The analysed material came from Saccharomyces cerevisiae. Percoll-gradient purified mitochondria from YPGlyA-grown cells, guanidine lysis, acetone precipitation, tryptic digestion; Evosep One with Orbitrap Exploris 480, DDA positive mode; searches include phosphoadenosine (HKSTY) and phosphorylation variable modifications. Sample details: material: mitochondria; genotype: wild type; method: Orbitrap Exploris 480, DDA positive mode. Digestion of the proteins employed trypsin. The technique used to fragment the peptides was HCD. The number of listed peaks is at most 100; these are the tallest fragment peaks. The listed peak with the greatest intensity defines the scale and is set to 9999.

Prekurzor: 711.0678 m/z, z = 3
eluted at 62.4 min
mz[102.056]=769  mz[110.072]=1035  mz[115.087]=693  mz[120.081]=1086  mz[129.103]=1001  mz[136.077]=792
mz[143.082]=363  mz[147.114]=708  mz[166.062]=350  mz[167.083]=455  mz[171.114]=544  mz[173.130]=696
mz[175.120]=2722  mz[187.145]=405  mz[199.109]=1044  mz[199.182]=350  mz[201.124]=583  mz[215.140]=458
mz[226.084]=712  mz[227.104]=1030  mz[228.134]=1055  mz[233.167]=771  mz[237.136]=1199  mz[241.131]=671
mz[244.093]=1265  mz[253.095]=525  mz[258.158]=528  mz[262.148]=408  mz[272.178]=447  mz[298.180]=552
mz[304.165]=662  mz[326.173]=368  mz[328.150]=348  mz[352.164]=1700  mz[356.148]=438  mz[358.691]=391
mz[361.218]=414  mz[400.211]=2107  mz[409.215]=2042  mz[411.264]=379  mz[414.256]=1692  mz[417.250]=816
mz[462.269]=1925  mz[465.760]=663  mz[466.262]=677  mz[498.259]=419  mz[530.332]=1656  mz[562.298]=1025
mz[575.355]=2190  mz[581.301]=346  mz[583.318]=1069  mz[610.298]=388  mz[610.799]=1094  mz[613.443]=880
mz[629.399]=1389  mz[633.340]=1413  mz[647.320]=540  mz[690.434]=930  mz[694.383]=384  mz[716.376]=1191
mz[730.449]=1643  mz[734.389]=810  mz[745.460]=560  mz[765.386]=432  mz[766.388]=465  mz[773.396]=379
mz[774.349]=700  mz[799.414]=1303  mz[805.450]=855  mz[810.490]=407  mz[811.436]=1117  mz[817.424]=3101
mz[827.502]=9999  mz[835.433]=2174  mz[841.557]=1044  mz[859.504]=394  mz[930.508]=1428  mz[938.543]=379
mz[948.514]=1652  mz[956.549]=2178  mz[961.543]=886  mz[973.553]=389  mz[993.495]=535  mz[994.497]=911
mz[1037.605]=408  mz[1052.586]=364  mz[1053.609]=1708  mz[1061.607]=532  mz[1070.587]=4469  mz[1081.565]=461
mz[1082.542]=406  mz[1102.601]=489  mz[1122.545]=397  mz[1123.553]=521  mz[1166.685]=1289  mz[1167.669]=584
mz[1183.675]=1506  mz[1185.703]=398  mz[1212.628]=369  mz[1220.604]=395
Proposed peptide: VHDPIATTILNEPTVIIER (99%)
Chemical formula: C95H159N25O30
Calculated mass: 2130.1685 Da
Error: +6.1 ppm
Matched intensity: 61%
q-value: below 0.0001
Species: Saccharomyces cerevisiae
Residues the ladder does not order: V1-H2, P4-I5
Peak annotations:
175.120 → y1
304.165 → y2
417.250 → y3
530.332 → y4
629.399 → y5
730.449 → y6
827.502 → y7
414.256 → y7++
956.549 → y8
1070.587 → y9
1183.675 → y10
237.136 → b2
352.164 → b3
562.298 → b5
633.340 → b6
734.389 → b7
835.433 → b8
948.514 → b9
1061.607 → b10
938.543 → y8-H2O
1052.586 → y9-H2O
716.376 → b7-H2O
358.691 → b7-H2O++
817.424 → b8-H2O
409.215 → b8-H2O++
930.508 → b9-H2O
465.760 → b9-H2O++
171.114 → internal PT-CO
173.130 → internal TV-CO
187.145 → internal TI-CO
199.109 → internal PT
201.124 → internal TV
215.140 → internal TI
226.084 → internal NE-H2O
227.104 → internal EP
228.134 → internal LN
244.093 → internal NE
253.095 → internal HD
298.180 → internal PTV
326.173 → internal DPI
328.150 → internal EPT
411.264 → internal PTVI
102.056 → imm E
110.072 → imm H
466.262 → b9-H2O++ isotope